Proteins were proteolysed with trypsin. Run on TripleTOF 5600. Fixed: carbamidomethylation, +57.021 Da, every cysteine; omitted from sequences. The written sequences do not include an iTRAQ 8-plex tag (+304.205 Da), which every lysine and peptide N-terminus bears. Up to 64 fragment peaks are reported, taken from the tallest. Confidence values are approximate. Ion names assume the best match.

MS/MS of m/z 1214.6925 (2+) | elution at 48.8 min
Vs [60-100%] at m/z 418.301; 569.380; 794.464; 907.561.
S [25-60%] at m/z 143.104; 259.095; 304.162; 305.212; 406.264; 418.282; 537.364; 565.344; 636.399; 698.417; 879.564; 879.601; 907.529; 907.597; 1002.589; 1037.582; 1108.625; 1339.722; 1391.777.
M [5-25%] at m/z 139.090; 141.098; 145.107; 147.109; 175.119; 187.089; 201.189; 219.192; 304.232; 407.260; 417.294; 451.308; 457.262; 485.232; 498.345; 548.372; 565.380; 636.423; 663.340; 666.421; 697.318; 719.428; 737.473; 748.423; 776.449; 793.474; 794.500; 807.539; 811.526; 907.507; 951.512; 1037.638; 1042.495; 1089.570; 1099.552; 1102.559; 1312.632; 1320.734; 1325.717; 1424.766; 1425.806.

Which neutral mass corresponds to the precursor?
2427.370 Da, which is the difference m/z − 1.00728 multiplied by 2.

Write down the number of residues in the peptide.
The peptide has 21 residues.

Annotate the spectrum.
175.12 [y1] | 498.35 [y4] | 569.38 [y5] | 698.42 [y6] | 811.53 [y7] | 1037.58 [y9] | 1108.63 [y10] | 1424.77 [y14] | 418.30 [b1] | 565.38 [b2] | 636.40 [b3] | 737.47 [b4] | 794.46 [b5] | 907.56 [b6] | 1320.73 [b11] | 1391.78 [b12] | 793.47 [y7-18] | 719.43 [b4-18] | 776.45 [b5-18] | 537.36 [a2] | 879.56 [a6] | 485.23 [internal PSSAAA] | 305.21 [cleaved tag]

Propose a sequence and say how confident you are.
{"LFATGIPSSAAAPEIEAPLLR": 0.99}